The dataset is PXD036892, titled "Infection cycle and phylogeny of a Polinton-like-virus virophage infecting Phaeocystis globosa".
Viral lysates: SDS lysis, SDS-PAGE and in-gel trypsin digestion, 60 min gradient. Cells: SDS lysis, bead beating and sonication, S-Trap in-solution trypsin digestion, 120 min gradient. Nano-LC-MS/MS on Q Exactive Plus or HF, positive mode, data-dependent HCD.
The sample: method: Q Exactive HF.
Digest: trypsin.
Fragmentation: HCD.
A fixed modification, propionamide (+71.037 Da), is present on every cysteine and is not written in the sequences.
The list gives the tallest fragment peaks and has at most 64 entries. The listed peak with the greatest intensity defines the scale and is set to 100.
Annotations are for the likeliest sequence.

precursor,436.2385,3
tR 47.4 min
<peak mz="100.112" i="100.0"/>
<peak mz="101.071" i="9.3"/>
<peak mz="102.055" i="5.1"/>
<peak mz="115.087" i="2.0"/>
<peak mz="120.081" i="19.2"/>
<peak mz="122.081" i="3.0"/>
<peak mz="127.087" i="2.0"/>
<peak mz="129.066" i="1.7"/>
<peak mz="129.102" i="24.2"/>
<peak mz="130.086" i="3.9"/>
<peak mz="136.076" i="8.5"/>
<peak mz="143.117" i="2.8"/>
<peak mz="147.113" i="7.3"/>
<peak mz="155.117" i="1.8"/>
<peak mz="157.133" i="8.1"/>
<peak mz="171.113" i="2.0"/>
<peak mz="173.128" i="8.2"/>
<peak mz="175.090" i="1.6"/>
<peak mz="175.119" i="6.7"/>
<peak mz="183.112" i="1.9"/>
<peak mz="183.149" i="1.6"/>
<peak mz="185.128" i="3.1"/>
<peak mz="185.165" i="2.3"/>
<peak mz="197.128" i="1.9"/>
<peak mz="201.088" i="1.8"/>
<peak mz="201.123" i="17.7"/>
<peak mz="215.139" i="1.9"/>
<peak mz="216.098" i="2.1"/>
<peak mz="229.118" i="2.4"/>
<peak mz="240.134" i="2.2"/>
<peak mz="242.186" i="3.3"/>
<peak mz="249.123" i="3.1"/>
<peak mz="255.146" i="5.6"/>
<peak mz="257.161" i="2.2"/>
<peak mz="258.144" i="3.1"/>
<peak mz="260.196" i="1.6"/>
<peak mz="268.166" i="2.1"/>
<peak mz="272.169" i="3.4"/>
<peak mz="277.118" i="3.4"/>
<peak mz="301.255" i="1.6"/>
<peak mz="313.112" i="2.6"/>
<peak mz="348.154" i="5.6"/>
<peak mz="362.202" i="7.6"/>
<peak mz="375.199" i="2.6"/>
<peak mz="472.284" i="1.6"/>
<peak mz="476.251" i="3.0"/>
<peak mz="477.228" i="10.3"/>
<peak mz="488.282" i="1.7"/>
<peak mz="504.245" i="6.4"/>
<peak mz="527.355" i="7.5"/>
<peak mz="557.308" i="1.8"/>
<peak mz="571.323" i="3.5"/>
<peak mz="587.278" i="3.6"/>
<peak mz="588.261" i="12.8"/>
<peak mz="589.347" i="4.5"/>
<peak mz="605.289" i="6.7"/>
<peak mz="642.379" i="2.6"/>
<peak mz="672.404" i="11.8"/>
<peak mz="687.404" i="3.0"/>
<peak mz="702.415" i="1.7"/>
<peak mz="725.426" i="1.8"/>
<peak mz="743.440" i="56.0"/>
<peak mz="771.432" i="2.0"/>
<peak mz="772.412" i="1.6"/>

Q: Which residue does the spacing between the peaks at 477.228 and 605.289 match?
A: The spacing comes out at 128.061. That corresponds to glutamine (Q), residue mass 128.059.

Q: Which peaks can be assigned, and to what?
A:
- 147.113: y(1) +K
- 362.202: y(3) +SQ
- 477.228: y(4) +D
- 605.289: y(5) +Q
- 242.186: b(2) +LK
- 702.415: b(6)
- 129.102: y(1)-H2O
- 130.086: y(1)-NH3
- 257.161: y(2)-H2O
- 258.144: y(2)-NH3
- 587.278: y(5)-H2O
- 588.261: y(5)-NH3
- 571.323: b(5)-H2O
- 101.071: imm. Q
- 102.055: imm. E
- 120.081: imm. F

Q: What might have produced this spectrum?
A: LKFEALQDSQK
Certainty: very high, 99%

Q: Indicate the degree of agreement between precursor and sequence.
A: The calculated m/z equals 436.2382; accordingly, the error equals +0.6 ppm.

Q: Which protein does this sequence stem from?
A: Ycf80 (ycf80, R9ZTZ5, Phaeocystis globosa), residues 349 to 359.